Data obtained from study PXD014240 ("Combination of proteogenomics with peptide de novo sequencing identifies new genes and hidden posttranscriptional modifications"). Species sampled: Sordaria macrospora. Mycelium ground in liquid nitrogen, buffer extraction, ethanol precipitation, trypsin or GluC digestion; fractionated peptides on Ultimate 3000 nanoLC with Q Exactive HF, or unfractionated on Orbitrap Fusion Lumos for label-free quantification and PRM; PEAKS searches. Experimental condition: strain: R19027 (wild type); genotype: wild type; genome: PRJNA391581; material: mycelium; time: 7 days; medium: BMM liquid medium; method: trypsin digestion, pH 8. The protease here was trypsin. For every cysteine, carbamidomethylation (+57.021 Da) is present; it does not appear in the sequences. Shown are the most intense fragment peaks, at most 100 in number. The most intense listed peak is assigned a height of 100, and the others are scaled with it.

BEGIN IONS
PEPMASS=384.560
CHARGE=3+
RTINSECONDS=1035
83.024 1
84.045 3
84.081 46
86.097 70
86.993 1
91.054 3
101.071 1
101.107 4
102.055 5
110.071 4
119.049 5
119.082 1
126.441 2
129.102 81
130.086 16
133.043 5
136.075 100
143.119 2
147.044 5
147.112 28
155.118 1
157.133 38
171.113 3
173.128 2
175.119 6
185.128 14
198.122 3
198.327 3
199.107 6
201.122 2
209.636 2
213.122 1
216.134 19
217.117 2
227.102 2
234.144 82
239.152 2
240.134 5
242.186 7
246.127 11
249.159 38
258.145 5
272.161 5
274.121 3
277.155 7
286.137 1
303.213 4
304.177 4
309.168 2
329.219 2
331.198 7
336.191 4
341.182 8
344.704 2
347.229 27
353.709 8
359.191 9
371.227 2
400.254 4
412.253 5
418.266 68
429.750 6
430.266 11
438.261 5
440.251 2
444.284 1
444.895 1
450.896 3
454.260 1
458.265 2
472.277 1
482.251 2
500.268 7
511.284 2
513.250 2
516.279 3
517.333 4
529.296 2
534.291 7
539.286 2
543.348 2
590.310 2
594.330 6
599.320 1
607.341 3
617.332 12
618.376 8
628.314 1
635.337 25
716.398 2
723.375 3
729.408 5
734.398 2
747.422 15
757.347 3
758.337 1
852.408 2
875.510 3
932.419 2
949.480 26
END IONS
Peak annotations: 147.112 [y1], 234.144 [y2], 347.229 [y3], 418.266 [y4], 209.636 [y4^2], 517.333 [y5], 618.376 [y6], 747.422 [y7], 875.510 [y8], 438.261 [y8^2], 277.155 [b2], 534.291 [b4], 635.337 [b5], 734.398 [b6], 129.102 [y1-18], 130.086 [y1-17], 216.134 [y2-18], 217.117 [y2-17], 329.219 [y3-18], 400.254 [y4-18], 201.122 [y4-17^2], 729.408 [y7-18], 429.750 [y8-17^2], 516.279 [b4-18], 617.332 [b5-18], 309.168 [b5-18^2], 716.398 [b6-18], 359.191 [b6-17^2], 249.159 [a2], 607.341 [a5], 143.119 [internal VA-28], 157.133 [internal AL-28], 171.113 [internal VA], 185.128 [internal AL], 240.134 [internal KE-18], 242.186 [internal IK], 258.145 [internal KE], 272.161 [internal TVA], 371.227 [internal IKE], 472.277 [internal IKET], 84.045 [imm. E-18], 84.081 [imm. K-17], 86.097 [imm. L/I], 101.107 [imm. K], 102.055 [imm. E], 136.075 [imm. Y]
Suggested sequence: YIKETVALSK (99%)
Molecular formula: C53H90N12O16
Share of listed intensity explained: 80%
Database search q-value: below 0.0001
Stretches of unproven order: Y1-I2